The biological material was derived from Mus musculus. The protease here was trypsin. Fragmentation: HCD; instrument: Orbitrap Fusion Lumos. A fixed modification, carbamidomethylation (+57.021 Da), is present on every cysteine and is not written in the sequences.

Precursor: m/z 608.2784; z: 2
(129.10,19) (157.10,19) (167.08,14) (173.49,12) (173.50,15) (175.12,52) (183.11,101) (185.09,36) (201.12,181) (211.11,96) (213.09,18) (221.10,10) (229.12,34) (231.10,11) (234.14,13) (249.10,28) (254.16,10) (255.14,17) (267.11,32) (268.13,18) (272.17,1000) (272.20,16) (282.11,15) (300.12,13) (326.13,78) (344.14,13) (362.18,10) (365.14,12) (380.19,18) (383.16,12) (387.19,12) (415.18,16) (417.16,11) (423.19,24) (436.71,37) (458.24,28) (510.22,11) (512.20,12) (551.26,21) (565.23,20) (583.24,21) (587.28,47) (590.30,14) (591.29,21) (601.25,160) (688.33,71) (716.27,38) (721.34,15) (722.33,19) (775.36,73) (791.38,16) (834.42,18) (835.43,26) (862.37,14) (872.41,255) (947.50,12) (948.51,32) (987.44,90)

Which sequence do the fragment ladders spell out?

The 2+ precursor at m/z 608.2784 corresponds to a neutral mass of 1214.542 Da.

y series, read from the C-terminus, starting from water plus a proton (19.018):
y1 175.12: +156.10 = R
y2 272.17: +97.05 = P
y3 387.19: +115.02 = D
y4 458.24: +71.05 = A
y5 587.28: +129.04 = E
y6 688.33: +101.05 = T
y7 775.36: +87.03 = S
y8 872.41: +97.05 = P
y9 987.44: +115.03 = D
What is left from the last y ion to MH+: 228.11 = a gap, perhaps D + L/I, or E + V, or M + P

Take a proton (1.007) as the start and read the b series from the N-terminus:
b2 229.12: +228.11 = a gap, perhaps D + L/I, or E + V, or M + P
b3 344.14: +115.02 = D

Sequence with mass gaps: [228.11]DPSTEADPR.

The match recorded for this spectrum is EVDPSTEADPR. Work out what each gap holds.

The gap of 228.11 is EV, calculated 228.111.
Whole peptide: calculated 1214.542 Da, measured 1214.542.

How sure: 99%
Explained peaks:
m/z 175.12: y1+
m/z 272.17: y2+
m/z 387.19: y3+
m/z 458.24: y4+
m/z 587.28: y5+
m/z 688.33: y6+
m/z 775.36: y7+
m/z 872.41: y8+
m/z 436.71: y8++
m/z 987.44: y9+
m/z 229.12: b2+
m/z 344.14: b3+
m/z 254.16: y2-H2O+
m/z 255.14: y2-NH3+
m/z 211.11: b2-H2O+
m/z 326.13: b3-H2O+
m/z 423.19: b4-H2O+
m/z 510.22: b5-H2O+
m/z 201.12: a2+
m/z 157.10: PS-CO internal
m/z 167.08: PS-H2O internal
m/z 185.09: PS internal
m/z 213.09: DP internal
m/z 231.10: TE internal
m/z 282.11: DPS-H2O internal
m/z 300.12: DPS internal
m/z 415.18: PSTE internal
m/z 417.16: TEAD internal
m/z 601.25: PSTEAD internal